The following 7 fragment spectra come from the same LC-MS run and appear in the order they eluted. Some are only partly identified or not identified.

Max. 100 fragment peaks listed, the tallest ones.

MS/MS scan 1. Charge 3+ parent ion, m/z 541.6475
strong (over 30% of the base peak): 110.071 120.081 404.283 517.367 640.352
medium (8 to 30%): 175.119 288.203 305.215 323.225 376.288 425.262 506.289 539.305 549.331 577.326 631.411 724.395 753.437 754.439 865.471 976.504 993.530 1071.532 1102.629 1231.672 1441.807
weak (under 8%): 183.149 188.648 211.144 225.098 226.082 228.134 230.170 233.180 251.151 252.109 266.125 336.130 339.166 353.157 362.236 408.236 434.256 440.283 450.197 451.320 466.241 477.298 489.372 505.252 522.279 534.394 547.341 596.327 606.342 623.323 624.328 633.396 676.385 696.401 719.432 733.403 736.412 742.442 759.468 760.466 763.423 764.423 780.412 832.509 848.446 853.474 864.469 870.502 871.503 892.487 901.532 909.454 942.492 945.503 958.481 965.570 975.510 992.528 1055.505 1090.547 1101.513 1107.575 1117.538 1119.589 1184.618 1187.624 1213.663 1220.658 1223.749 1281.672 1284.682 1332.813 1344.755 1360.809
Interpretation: (tmtpro)-VLNQQ(-nh3)LTNHIR (low, 50%) / (tmtpro)-VLNQ(-nh3)QLTNHIR (very low, 25%) / something else (very low, 25%)
The fragments leave the site open.
Neutral mass: 1621.921 Da
Fragment ions, assuming the first: 110.071 (immonium H), 175.119 (y1), 228.134 (int LN), 251.151 (int HI), 252.109 (int NH), 288.203 (y2), 305.215 (whole tag), 353.157 (int TNH), 376.288 (a1), 404.283 (b1), 408.236 (y3-NH3), 425.262 (y3), 466.241 (int LTNH), 489.372 (a2), 517.367 (b2), 522.279 (y4-NH3), 539.305 (y4), 623.323 (y5-NH3), 631.411 (b3), 640.352 (y5), 736.412 (y6-NH3), 742.442 (b4-NH3), 753.437 (y6), 759.468 (b4), 853.474 (b5-NH3), 864.469 (y7), 870.502 (b5), 965.570 (b6-H2O), 975.510 (y8-NH3), 976.504 (y8-NH3+i), 992.528 (y8)

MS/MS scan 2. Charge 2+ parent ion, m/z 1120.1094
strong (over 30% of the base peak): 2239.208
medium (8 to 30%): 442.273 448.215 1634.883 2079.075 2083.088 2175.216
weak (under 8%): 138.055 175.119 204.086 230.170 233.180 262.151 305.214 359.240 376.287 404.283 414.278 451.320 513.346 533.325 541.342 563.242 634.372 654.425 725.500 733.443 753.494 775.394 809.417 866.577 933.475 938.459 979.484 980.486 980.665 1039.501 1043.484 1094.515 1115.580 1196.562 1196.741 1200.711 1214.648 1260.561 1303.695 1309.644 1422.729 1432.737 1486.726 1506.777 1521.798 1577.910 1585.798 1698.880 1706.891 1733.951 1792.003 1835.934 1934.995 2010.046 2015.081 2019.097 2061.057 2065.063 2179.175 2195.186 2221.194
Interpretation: (tmtpro)-HVLVILTDM(ox)SSYAEALR as its M+1 isotope (high, 90%)
Mods: a TMTpro tag on the N-terminus and oxidation on M9
Molecular formula: C93[13C]7H165N23[15N]2O30S
Matched intensity: 17%
Neutral mass: 2238.204 Da (M+1 peak)
Order taken from the database: L6-D8, M9-S10, S11-E14, A15-L16
Fragment ions: 175.119 (y1), 305.214 (whole tag), 359.240 (y3), 414.278 (a1), 442.273 (b1), 513.346 (a2), 541.342 (b2), 654.425 (b3), 725.500 (a4), 753.494 (b4), 809.417 (y7), 866.577 (b5), 979.484 (y9-CH4SO), 980.486 (y9-CH4SO+i), 1043.484 (y9), 1094.515 (y10-CH4SO)

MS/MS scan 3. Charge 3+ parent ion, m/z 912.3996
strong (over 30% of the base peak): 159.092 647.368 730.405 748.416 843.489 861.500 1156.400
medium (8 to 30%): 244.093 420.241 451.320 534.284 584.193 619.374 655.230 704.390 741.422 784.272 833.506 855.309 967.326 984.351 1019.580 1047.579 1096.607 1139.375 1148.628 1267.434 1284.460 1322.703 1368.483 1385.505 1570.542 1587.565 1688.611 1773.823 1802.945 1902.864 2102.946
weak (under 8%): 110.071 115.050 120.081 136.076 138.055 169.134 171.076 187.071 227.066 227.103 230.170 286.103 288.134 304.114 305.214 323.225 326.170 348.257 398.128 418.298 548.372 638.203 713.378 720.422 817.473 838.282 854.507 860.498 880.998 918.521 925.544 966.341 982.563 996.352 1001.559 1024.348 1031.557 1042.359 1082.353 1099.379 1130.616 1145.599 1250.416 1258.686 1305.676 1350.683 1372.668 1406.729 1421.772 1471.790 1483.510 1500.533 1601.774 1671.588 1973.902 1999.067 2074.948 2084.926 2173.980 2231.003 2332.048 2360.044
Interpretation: (tmtpro)-DNLTLWTSDTQGDEAEAGEGGEN, carrying a sodium ion in place of a proton (+21.982 Da) at an undetermined site (high, 90%)
Source protein: 14-3-3 protein zeta/delta (Ywhaz, P63102)
Neutral mass: 2734.177 Da
Fragment ions: 115.050 (y1-H2O), 159.092 (immonium W), 187.071 (int GE), 244.093 (y2-H2O), 286.103 (int TSD-H2O), 288.134 (int WT), 304.114 (int TSD), 305.214 (whole tag), 420.241 (b1), 534.284 (b2), 619.374 (a3), 647.368 (b3), 720.422 (a4), 730.405 (b4-H2O), 748.416 (b4), 833.506 (a5), 843.489 (b5-H2O), 861.500 (b5), 1019.580 (a6), 1047.579 (b6), 1082.353 (y11-NH3), 1099.379 (y11), 1130.616 (b7-H2O), 1139.375 (y12-NH3), 1148.628 (b7), 1156.400 (y12), 1267.434 (y13-NH3), 1284.460 (y13), 1350.683 (b9), 1368.483 (y14-NH3), 1385.505 (y14), 1483.510 (y15-NH3), 1500.533 (y15), 1570.542 (y16-NH3), 1587.565 (y16), 1671.588 (y17-NH3), 1688.611 (y17), 1773.823 (b13), 1902.864 (b14), 1973.902 (b15), 2074.948 (a16), 2084.926 (b16-H2O), 2102.946 (b16), 2173.980 (b17), 2231.003 (b18), 2332.048 (a19), 2360.044 (b19)

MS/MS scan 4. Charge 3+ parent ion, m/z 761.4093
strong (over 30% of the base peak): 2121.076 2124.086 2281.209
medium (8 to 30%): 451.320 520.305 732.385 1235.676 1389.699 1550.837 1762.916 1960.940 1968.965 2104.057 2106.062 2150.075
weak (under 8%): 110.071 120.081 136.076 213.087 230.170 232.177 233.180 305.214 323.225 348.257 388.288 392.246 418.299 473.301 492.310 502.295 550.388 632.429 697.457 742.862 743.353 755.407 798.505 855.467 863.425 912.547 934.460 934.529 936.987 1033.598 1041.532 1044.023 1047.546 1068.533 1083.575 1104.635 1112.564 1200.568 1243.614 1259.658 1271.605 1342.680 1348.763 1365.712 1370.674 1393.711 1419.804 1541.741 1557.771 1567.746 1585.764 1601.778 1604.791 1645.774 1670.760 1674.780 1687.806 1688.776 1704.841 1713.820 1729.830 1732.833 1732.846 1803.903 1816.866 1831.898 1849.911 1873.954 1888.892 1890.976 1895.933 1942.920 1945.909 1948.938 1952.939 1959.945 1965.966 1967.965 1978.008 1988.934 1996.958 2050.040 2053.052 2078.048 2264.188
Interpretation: unassigned
Neutral mass: 2281.206 Da

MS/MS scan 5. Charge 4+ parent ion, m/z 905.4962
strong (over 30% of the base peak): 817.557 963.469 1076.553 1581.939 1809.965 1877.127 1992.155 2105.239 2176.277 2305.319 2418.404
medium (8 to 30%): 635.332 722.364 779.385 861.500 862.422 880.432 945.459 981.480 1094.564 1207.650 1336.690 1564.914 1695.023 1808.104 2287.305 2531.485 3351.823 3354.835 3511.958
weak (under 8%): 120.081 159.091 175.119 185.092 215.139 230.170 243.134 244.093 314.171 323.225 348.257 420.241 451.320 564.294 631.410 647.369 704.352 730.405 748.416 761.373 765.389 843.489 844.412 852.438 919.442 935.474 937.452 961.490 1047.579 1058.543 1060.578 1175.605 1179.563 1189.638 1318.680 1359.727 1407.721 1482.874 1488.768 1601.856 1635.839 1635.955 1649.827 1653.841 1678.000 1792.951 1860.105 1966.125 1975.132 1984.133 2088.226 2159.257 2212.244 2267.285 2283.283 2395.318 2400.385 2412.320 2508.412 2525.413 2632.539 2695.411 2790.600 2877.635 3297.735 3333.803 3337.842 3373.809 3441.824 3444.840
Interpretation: none found
Neutral mass: 3617.956 Da

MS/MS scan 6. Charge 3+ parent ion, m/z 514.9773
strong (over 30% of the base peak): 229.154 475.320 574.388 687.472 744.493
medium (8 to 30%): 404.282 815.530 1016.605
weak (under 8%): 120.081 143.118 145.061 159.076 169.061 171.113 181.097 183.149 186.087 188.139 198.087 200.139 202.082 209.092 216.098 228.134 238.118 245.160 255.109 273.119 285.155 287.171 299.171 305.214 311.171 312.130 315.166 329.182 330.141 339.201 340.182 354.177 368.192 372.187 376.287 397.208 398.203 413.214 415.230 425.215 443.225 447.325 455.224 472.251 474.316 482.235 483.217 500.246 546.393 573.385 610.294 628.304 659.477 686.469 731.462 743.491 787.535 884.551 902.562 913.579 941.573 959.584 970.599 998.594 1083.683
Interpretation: (tmtpro)-VAVLGASGGIGQPL (very high, 99%)
Mods: a TMTpro tag on the N-terminus
Molecular formula: C63[13C]7H120N16[15N]2O20
Matched intensity: 87%
Neutral mass: 1541.910 Da
Cleavage: one end was not made by the enzyme
Order taken from the database: I10-Q12, P13-L14
Fragment ions: 143.118 (int AV-CO), 145.061 (int SG), 159.076 (int AS), 171.113 (int AV), 186.087 (int GQ), 198.087 (int GAS-H2O), 202.082 (int SGG), 216.098 (int GAS), 228.134 (int GGI), 229.154 (y2), 273.119 (int GASG), 285.155 (int GGIG), 299.171 (int IGQ), 305.214 (whole tag), 315.166 (int SGGI), 329.182 (int LGAS), 339.201 (y3-H2O), 376.287 (a1), 397.208 (y4-NH3), 404.282 (b1), 447.325 (a2), 475.320 (b2), 546.393 (a3), 574.388 (b3), 659.477 (a4), 687.472 (b4), 744.493 (b5), 787.535 (a6), 815.530 (b6), 884.551 (b7-H2O), 902.562 (b7), 941.573 (b8-H2O), 959.584 (b8), 998.594 (b9-H2O), 1016.605 (b9)

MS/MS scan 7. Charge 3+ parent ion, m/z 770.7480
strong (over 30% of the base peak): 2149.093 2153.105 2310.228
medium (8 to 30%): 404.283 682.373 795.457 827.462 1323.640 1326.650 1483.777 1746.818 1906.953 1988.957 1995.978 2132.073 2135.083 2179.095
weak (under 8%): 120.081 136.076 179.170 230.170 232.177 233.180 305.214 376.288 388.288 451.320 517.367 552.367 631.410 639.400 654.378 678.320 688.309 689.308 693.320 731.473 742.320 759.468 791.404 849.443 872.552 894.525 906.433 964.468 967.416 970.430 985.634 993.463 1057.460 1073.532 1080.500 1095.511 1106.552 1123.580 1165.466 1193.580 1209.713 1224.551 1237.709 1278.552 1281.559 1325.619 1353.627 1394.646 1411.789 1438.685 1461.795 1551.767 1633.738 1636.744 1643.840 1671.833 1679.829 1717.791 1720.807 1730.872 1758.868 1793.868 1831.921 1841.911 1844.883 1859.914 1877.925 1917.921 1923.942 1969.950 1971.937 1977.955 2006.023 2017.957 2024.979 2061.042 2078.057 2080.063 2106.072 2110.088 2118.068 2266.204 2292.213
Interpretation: (tmtpro)-VINQILTEMDGMSTK(tmtpro) with a sodium ion in place of a proton (+21.982 Da); the site is not settled (high, 90%)
Source protein: Transitional endoplasmic reticulum ATPase (Vcp, P46462)
Neutral mass: 2309.222 Da
Fragment ions: 305.214 (whole tag), 376.288 (a1), 404.283 (b1), 451.320 (y1), 517.367 (b2), 552.367 (y2), 631.410 (b3), 639.400 (y3), 731.473 (a4), 759.468 (b4), 827.462 (y5), 872.552 (b5), 964.468 (y6), 985.634 (b6), 1095.511 (y7), 1224.551 (y8), 1438.685 (y10), 1483.777 (b10), 1551.767 (y11), 1643.840 (a12), 1671.833 (b12), 1679.829 (y12), 1730.872 (a13), 1758.868 (b13), 1793.868 (y13), 1831.921 (a14), 1841.911 (b14-H2O), 1859.914 (b14), 1906.953 (y14), 2310.228 (precursor)

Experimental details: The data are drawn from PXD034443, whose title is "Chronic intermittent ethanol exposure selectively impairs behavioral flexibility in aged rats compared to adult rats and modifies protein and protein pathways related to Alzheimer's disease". In terms of species, the sample is from Rattus norvegicus. Experimental condition: material: hippocampus; time: aged (70 weeks old at start); tmt mix: ethanol gavage and water gavage rats; fraction: 11. The protein sample was treated with trypsin for digestion. MS instrument: Q Exactive HF.